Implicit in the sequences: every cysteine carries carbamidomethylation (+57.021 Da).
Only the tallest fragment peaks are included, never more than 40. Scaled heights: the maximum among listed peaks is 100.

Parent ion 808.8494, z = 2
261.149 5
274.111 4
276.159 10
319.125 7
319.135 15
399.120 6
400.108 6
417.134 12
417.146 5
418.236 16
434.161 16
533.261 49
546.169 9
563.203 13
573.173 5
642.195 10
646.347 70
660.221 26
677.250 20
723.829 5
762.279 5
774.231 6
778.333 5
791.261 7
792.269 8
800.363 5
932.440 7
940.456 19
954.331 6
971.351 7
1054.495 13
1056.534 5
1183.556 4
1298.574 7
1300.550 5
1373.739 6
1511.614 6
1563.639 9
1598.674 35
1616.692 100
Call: NGFDENMYLDAATR (confident, 99%)
Theoretical neutral mass: 1615.6937 Da
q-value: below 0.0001
Observed mass: 1615.684 Da
Residues whose order the peaks leave open: N1-F3, M7-Y8, A11-R14
Interpreted peaks:
1616.69	precursor
646.35	y6
533.26	y5
660.22	b6-NH3
677.25	b6
940.46	y8
434.16	b4
418.24	y4
319.14	b3
1054.50	y9
563.20	b5
546.17	b5-NH3
971.35	b8
791.26	b7-NH3
1298.57	y11
954.33	b8-NH3
417.15	b4-NH3
1183.56	y10

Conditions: Digestion of the proteins employed trypsin.